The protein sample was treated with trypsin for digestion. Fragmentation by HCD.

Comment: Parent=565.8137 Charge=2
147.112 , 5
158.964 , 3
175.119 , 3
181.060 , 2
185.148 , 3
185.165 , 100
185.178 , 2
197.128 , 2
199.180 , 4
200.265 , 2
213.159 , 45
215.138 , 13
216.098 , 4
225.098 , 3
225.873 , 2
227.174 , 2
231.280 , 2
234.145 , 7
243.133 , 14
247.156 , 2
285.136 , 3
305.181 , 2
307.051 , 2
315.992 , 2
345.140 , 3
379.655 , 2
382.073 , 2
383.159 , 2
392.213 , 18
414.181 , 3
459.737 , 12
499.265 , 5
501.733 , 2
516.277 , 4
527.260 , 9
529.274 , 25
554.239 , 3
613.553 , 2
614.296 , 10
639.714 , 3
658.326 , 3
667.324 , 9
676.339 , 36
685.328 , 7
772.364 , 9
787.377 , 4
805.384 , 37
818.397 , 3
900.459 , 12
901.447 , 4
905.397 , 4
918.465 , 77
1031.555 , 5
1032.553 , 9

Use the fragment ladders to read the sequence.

Converting the precursor at m/z 565.8137 (2+) to neutral mass gives 1129.613 Da.

y ladder, starting at 19.018 for water plus a proton, read from the C-terminus:
y1 147.112: +128.094 = K
y2 234.145: +87.033 = S
y3 305.181: +71.036 = A
y4 392.213: +87.032 = S
y5 529.274: +137.061 = H
y6 676.339: +147.065 = F
y7 805.384: +129.045 = E
y8 918.465: +113.081 = L/I
y9 1031.555: +113.090 = L/I
Beyond the last y ion, up to the whole peptide (MH+): 99.07 = V

The assignment is VILEFHSASK, and calculation gives its mass as 1129.613 Da. The steps do not tell L from I, so the letters chosen there are not shown by the ladders.

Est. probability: 0.99
Ion assignments: y1 at 147.112; y2 at 234.145; y3 at 305.181; y4 at 392.213; y5 at 529.274; y6 at 676.339; y7 at 805.384; y8 at 918.465; y8^2 at 459.737; y9 at 1031.555; y9^2 at 516.277; b2 at 213.159; y6-H2O at 658.326; y7-H2O at 787.377; y8-H2O at 900.459; y8-NH3 at 901.447; a2 at 185.165; internal IL-CO at 199.180; internal LE-CO at 215.138; internal HS at 225.098; internal IL at 227.174; internal LE at 243.133; internal FH at 285.136; internal LEFH at 527.260